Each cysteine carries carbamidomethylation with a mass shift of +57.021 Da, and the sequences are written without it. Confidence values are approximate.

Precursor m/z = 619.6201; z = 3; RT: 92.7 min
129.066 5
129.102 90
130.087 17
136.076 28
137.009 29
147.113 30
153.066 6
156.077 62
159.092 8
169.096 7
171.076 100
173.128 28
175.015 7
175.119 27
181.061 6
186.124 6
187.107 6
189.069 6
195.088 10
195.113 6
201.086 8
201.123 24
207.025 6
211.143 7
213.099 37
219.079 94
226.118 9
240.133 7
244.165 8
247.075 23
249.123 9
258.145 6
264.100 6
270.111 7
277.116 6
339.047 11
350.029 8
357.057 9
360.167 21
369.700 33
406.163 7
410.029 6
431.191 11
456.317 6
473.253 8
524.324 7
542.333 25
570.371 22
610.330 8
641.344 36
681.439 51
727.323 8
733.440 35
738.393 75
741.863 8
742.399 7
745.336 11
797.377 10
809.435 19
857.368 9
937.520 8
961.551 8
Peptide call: DMQGTEEEKAPPALFGH
Assignment confidence: 0.99
Modified residues: none
Chemical formula: C80H121N21O28S
Monoisotopic mass: 1855.8411 Da
Mass error: -1.4 ppm
Explained intensity: 37%
Backbone bonds with an ion: 10 of 16
Residues whose order the peaks leave open: D1-M2, G4-E8, P12-A13
Ions assigned: y1 156.077 | y2 213.099 | y3 360.167 | y4 473.253 | y6 641.344 | y7 738.393 | y7++ 369.700 | y8 809.435 | y9 937.520 | y14++ 741.863 | b2 247.075 | y2-H2O 195.088 | y15-NH3++ 797.377 | a2 219.079

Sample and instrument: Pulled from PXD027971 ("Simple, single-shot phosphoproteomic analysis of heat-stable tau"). Organisms in this study: Macaca mulatta and Rattus norvegicus. Recorded for this sample: material: dorsolateral prefrontal cortex; time: 25.3 years of age; age group: aged; extract: heat-stable fraction, total lysate (unenriched). The proteins were cleaved with trypsin. The instrument used was Q Exactive.